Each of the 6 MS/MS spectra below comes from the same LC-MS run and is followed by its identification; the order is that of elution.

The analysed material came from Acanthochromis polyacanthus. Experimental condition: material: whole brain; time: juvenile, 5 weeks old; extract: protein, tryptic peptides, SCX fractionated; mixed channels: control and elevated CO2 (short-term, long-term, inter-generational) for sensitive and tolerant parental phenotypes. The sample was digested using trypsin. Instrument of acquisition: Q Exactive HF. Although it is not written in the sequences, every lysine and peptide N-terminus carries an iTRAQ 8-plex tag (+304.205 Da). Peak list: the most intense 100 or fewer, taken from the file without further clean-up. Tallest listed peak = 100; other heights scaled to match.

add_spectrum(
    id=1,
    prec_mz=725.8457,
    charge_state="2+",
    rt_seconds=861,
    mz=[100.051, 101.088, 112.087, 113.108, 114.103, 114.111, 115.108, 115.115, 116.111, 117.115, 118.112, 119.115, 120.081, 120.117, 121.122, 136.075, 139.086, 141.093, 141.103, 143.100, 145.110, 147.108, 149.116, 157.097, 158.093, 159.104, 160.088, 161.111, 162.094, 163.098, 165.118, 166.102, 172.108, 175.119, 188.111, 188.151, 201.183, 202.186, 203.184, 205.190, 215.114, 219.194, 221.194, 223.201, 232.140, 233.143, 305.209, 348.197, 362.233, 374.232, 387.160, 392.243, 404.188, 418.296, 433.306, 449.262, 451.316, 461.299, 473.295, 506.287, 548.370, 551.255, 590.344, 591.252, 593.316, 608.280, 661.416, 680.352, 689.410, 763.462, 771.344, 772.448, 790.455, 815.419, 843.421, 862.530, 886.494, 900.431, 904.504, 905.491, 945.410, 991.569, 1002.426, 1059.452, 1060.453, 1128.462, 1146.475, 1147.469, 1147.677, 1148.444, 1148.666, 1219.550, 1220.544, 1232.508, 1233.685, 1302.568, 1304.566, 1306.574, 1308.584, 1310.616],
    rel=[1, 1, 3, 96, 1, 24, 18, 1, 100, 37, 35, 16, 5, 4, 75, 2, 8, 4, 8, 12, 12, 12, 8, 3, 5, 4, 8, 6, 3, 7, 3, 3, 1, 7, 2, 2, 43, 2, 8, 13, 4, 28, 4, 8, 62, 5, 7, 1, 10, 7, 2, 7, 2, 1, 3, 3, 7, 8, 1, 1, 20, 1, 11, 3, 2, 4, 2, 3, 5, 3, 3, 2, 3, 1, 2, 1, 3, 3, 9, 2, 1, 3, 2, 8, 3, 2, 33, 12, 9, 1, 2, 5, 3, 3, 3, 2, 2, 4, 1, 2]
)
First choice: SGGSSYGFGDGR
Confidence in the match: 0.99
Fragment assignments: 112.087 Imm-R-NH3, 113.108 reporter, 114.103 reporter, 114.111 reporter, 115.108 reporter, 115.115 reporter, 116.111 reporter, 117.115 reporter, 118.112 reporter, 119.115 reporter, 120.117 reporter, 121.122 reporter, 136.075 Imm-Y, 158.093 y1-NH3, 175.119 y1, 215.114 y2-NH3, 232.140 y2, 233.143 y2+i, 387.160 y4-NH3, 392.243 b1, 404.188 y4, 449.262 b2, 506.287 b3, 551.255 y5, 591.252 y6-NH3, 593.316 b4, 608.280 y6, 680.352 b5, 771.344 y7, 815.419 a6, 843.421 b6, 900.431 b7, 945.410 y9, 1002.426 y10, 1059.452 y11, 1060.453 y11+i, 1219.550 b10, 1220.544 b10+i
Likely interfering peptide: GVEVTNPK, 2+, precursor 726.44. Ions: 451.316 y1, 461.299 b2, 548.370 y2, 590.344 b3, 689.410 b4, 763.462 y4, 790.455 b5, 862.530 y5, 904.504 b6, 991.569 y6

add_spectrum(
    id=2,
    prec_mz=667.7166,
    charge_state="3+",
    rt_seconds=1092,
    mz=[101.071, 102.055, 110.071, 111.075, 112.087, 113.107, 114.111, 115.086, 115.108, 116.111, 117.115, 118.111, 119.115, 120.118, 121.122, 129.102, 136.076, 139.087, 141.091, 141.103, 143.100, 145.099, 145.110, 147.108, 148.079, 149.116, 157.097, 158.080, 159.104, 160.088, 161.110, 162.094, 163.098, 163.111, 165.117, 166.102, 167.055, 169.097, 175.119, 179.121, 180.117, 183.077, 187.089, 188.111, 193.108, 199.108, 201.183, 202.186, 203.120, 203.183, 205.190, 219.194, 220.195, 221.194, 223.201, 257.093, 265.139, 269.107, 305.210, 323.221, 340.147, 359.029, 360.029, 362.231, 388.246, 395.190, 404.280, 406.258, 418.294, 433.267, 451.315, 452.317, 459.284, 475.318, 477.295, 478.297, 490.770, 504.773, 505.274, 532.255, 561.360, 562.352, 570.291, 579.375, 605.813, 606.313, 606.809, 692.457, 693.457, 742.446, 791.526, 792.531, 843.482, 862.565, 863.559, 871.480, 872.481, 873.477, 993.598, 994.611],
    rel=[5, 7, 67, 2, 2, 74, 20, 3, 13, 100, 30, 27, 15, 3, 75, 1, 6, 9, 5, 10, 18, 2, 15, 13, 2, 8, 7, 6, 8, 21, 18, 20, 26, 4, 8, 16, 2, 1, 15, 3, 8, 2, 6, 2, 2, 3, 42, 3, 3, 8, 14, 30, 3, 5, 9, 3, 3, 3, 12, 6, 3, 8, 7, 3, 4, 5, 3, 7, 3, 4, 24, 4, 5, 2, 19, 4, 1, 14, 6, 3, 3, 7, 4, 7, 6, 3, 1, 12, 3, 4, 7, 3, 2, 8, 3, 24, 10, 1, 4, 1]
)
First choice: TAPPAEHMAVLQK
Confidence in the match: 0.99
Fragment assignments: 101.071 Imm-Q, 102.055 Imm-E, 110.071 Imm-H, 111.075 Imm-H+i, 113.107 reporter, 114.111 reporter, 115.108 reporter, 116.111 reporter, 117.115 reporter, 118.111 reporter, 119.115 reporter, 120.118 reporter, 121.122 reporter, 305.210 cleaved tag, 395.190 PPAE internal, 406.258 b1, 451.315 y1, 452.317 y1+i, 459.284 b2-H2O, 477.295 b2, 478.297 b2+i, 504.773 b7²⁺, 505.274 b7²⁺+i, 561.360 y2-H2O, 562.352 y2-NH3, 570.291 b8²⁺, 579.375 y2, 605.813 b9²⁺, 606.313 b9²⁺+i, 606.809 b9²⁺+2i, 692.457 y3, 693.457 y3+i, 742.446 b5, 791.526 y4, 792.531 y4+i, 843.482 a6, 862.565 y5, 871.480 b6, 872.481 b6+i, 873.477 b6+2i, 993.598 y6

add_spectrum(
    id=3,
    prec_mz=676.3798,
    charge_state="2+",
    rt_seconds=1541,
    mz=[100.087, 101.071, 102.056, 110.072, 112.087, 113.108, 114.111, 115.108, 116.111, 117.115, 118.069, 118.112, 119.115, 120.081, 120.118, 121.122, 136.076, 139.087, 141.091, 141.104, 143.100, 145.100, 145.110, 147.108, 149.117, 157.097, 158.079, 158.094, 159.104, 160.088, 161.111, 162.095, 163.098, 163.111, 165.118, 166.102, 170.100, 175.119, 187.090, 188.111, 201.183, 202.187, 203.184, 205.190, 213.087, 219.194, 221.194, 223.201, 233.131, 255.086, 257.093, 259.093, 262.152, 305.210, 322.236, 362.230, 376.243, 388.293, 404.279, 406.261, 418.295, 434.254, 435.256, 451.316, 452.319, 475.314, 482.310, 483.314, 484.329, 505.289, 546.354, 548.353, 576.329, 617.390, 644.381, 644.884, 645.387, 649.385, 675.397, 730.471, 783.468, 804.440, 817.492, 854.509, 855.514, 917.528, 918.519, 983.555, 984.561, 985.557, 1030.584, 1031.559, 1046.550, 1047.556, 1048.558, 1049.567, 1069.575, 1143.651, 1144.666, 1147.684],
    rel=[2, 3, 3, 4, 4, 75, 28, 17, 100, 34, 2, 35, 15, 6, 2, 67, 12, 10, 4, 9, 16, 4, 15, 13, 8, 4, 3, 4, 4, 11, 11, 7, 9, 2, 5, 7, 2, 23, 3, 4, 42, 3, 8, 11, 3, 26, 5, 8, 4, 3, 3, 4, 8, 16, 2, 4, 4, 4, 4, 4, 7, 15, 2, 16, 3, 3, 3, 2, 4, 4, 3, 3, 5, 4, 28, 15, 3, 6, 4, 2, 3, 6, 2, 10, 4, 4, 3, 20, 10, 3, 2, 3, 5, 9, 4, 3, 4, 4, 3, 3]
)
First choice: EAAVELLM(+15.99)R
Confidence in the match: 0.90
Fragment assignments: 102.056 Imm-E, 112.087 Imm-R-NH3, 113.108 reporter, 114.111 reporter, 115.108 reporter, 116.111 reporter, 117.115 reporter, 118.112 reporter, 119.115 reporter, 120.118 reporter, 121.122 reporter, 158.094 y1-NH3, 175.119 y1, 305.210 cleaved tag, 406.261 a1, 434.254 b1, 435.256 b1+i, 505.289 b2, 576.329 b3, 644.381 parent-CH4SO²⁺, 644.884 parent-CH4SO²⁺+i, 645.387 parent-CH4SO²⁺+2i, 783.468 y7-CH4SO, 804.440 b5, 854.509 y8-CH4SO, 855.514 y8-CH4SO+i, 917.528 b6, 918.519 y8

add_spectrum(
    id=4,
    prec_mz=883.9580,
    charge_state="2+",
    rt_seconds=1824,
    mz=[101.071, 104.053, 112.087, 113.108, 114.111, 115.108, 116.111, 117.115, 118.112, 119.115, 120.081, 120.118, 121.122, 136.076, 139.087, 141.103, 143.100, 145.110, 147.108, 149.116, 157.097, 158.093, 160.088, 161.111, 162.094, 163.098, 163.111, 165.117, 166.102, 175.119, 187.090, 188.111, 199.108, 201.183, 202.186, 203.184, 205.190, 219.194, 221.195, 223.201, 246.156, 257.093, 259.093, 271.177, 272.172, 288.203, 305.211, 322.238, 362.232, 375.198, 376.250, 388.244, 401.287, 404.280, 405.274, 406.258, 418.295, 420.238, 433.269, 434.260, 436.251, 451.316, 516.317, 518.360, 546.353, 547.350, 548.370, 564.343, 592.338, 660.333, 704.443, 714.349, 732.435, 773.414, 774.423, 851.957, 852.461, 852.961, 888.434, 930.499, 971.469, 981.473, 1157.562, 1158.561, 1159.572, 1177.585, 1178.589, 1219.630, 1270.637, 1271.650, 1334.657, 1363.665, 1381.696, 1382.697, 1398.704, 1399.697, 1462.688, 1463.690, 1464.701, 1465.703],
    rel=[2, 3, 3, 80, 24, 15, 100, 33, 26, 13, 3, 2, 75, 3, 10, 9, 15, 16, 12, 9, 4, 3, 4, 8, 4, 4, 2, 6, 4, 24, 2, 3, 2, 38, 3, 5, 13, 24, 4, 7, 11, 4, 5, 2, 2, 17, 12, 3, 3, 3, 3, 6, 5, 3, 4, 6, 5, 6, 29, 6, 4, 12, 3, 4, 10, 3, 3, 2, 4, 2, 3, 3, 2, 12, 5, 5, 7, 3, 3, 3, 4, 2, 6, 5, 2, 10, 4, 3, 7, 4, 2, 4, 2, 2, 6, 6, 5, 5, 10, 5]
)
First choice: QIWM(+15.99)DLGVEEAR
Confidence in the match: 0.99
Fragment assignments: 101.071 Imm-Q, 104.053 Imm-M, 112.087 Imm-R-NH3, 113.108 reporter, 114.111 reporter, 115.108 reporter, 116.111 reporter, 117.115 reporter, 118.112 reporter, 119.115 reporter, 120.118 reporter, 121.122 reporter, 158.093 y1-NH3, 175.119 y1, 246.156 y2, 305.211 cleaved tag, 375.198 y3, 405.274 a1, 433.269 b1, 518.360 a2, 546.353 b2, 660.333 y6, 704.443 a3, 732.435 b3, 773.414 y7, 774.423 y7+i, 851.957 parent-CH4SO²⁺, 852.461 parent-CH4SO²⁺+i, 852.961 parent-CH4SO²⁺+2i, 888.434 y8, 930.499 b5-CH4SO, 1157.562 y10-CH4SO, 1158.561 y10-CH4SO+i, 1159.572 y10-CH4SO+2i, 1270.637 y11-CH4SO, 1271.650 y11-CH4SO+i, 1334.657 y11

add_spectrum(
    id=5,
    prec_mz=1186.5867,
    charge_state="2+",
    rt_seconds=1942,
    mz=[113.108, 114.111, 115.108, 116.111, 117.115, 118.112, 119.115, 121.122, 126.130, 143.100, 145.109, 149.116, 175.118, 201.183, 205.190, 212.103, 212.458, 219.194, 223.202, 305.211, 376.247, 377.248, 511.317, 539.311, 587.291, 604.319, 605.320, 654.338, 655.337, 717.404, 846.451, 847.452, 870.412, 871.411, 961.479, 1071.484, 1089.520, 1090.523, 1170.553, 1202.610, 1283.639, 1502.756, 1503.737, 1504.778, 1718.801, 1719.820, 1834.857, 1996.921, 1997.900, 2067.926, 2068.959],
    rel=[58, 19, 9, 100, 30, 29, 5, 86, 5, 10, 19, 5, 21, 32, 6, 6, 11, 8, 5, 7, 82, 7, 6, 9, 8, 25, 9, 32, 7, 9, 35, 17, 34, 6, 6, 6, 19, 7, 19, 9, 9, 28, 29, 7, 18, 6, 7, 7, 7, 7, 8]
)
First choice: AYDTDGSGVIGADELPNAFR
Confidence in the match: 0.99
Fragment assignments: 113.108 reporter, 114.111 reporter, 115.108 reporter, 116.111 reporter, 117.115 reporter, 118.112 reporter, 119.115 reporter, 121.122 reporter, 175.118 y1, 212.103 PN internal, 305.211 cleaved tag, 376.247 b1, 377.248 b1+i, 511.317 a2, 539.311 b2, 587.291 y5-NH3, 604.319 y5, 605.320 y5+i, 654.338 b3, 655.337 b3+i, 717.404 y6, 846.451 y7, 847.452 y7+i, 870.412 b5, 871.411 b5+i, 961.479 y8, 1071.484 b8, 1089.520 y10, 1090.523 y10+i, 1170.553 b9, 1202.610 y11, 1283.639 b10, 1502.756 y15, 1996.921 y19

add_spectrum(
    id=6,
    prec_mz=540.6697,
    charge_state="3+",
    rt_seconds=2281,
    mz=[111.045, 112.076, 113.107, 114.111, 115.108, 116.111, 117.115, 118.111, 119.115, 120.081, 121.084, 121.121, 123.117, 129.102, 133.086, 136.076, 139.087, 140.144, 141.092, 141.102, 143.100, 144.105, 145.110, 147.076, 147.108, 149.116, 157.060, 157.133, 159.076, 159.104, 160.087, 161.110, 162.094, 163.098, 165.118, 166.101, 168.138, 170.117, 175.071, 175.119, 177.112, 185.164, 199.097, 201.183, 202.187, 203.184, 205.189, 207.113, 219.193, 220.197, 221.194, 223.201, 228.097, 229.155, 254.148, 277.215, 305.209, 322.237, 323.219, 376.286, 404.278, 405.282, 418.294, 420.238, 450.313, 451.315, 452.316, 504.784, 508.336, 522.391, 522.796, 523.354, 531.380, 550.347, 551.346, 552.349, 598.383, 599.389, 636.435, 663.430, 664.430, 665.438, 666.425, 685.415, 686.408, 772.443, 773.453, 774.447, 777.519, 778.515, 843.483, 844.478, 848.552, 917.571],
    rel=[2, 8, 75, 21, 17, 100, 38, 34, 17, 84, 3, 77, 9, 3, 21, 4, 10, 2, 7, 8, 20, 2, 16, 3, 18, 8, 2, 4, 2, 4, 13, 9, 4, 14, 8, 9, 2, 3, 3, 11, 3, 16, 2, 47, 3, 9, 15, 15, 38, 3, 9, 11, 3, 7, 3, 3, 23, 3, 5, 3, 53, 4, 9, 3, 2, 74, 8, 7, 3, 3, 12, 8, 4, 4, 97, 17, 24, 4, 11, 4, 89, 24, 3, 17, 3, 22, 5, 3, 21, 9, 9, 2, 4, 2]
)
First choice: VFLLASSFK
Confidence in the match: 0.99
Fragment assignments: 113.107 reporter, 114.111 reporter, 115.108 reporter, 116.111 reporter, 117.115 reporter, 118.111 reporter, 119.115 reporter, 121.121 reporter, 147.076 SS-CO internal, 157.060 SS-H2O internal, 159.076 AS internal, 175.071 SS internal, 305.209 cleaved tag, 376.286 a1, 404.278 b1, 405.282 b1+i, 451.315 y1, 452.316 y1+i, 523.354 a2, 551.346 b2, 552.349 b2+i, 598.383 y2, 599.389 y2+i, 636.435 a3, 664.430 b3, 665.438 b3+i, 685.415 y3, 772.443 y4, 773.453 y4+i, 777.519 b4, 843.483 y5, 848.552 b5, 917.571 b6-H2O